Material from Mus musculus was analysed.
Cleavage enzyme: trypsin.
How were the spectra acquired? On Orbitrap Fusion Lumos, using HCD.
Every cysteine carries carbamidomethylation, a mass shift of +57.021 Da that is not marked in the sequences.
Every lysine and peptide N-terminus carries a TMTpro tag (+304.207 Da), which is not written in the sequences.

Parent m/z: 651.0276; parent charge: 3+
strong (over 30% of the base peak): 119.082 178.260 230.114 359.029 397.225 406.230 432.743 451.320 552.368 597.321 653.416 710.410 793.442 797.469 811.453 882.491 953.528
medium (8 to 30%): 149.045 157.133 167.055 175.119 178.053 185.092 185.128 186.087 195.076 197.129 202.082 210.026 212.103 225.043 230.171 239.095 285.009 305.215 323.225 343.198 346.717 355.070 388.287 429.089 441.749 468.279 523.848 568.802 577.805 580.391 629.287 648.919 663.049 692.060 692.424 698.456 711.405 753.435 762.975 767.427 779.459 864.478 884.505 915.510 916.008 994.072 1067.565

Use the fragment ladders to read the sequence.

Precursor (3+) at m/z 651.0276: neutral mass 1950.061 Da.

Starting from water plus a proton (19.018), the y series reads from the C-terminus:
y1 451.320: +432.302 = K(+304.21)
y2 552.368: +101.048 = T
y3 653.416: +101.048 = T
y5 797.469: +144.053 = a gap consistent with G + S
y6 884.505: +87.036 = S
Last y ion to MH+: 1066.56 = an unresolved gap

b-ion series, N-terminus onward, starting at 1.007 (a proton):
b1 468.279: +467.272 = Y with the terminal +304.21
b2 597.321: +129.042 = E
b3 710.410: +113.089 = L/I
b4 811.453: +101.043 = T
b5 882.491: +71.038 = A
b6 953.528: +71.037 = A
b7 1067.565: +114.037 = N

That gives YELTAANS{144.053}TTK; these steps do not settle the rest. Leu and Ile weigh the same, so both are written L.

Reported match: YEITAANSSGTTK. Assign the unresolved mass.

SG weighs 144.053, for the gap of 144.053.
Calculated mass 1950.056 Da; observed 1950.061 Da.

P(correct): 0.99
What each peak is:
* 186.087 = internal AN
* 202.082 = internal NS
* 305.215 = intact tag
* 346.717 = y4-H2O(2+)
* 451.320 = y1
* 468.279 = b1
* 552.368 = y2
* 597.321 = b2
* 653.416 = y3
* 692.424 = y4-H2O
* 710.410 = b3
* 779.459 = y5-H2O
* 793.442 = b4-H2O
* 797.469 = y5
* 811.453 = b4
* 864.478 = b5-H2O
* 882.491 = b5
* 884.505 = y6
* 953.528 = b6
* 1067.565 = b7